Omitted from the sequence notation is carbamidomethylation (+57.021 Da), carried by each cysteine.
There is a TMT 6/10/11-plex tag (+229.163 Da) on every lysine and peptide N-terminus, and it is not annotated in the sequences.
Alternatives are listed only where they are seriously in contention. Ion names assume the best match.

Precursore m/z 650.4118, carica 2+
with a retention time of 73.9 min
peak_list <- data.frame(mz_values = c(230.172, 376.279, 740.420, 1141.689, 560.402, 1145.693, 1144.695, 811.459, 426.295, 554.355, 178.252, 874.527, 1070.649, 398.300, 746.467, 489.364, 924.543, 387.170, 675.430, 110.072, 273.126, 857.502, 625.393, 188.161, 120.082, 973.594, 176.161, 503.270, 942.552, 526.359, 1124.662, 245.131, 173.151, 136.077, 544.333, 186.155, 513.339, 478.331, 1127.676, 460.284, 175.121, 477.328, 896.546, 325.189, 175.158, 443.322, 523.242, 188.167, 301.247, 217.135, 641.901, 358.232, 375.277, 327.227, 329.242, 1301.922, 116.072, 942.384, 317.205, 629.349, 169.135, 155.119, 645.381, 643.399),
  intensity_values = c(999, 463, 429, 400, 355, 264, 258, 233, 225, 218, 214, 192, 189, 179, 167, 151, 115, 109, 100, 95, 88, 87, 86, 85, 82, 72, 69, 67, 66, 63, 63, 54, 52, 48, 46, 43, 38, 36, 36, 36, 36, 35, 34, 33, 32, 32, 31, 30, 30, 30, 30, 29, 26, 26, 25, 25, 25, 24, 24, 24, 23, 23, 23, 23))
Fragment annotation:
  376.28 y1 +K
  489.36 y2 +L
  560.40 y3 +A
  675.43 y4 +D
  746.47 y5 +A
  874.53 y6 +Q
  973.59 y7 +V
  327.23 b1 +P
  426.30 b2 +V
  554.36 b3 +Q
  625.39 b4 +A
  740.42 b5 +D
  811.46 b6 +A
  924.54 b7 +L
  857.50 y6-NH3
  398.30 a2
  526.36 a3
  896.55 a7
  641.90 precursor-NH3++
  230.17 intact tag
First choice: PVQADALK
Chance of being right: 0.99
Other possibilities: none in contention
Modified residues: only the fixed ones; Molecular formula: C53[13C]8H104N12[15N]2O16; Explained intensity: 58%; Source protein: Putative cell wall binding repeat 2-containing protein (Dhaf_4483, B8FWI6); Measured neutral mass: 1298.809 Da

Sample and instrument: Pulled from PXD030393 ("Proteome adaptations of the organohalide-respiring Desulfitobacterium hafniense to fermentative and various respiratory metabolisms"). Biological source: Desulfitobacterium hafniense DCB-2. Experimental condition: strain: DCB-2; material: cells; extract: OFF-Gel peptide fraction; fraction: 05. The sample was digested using trypsin. Spectra were recorded on Orbitrap Fusion Lumos using HCD fragmentation.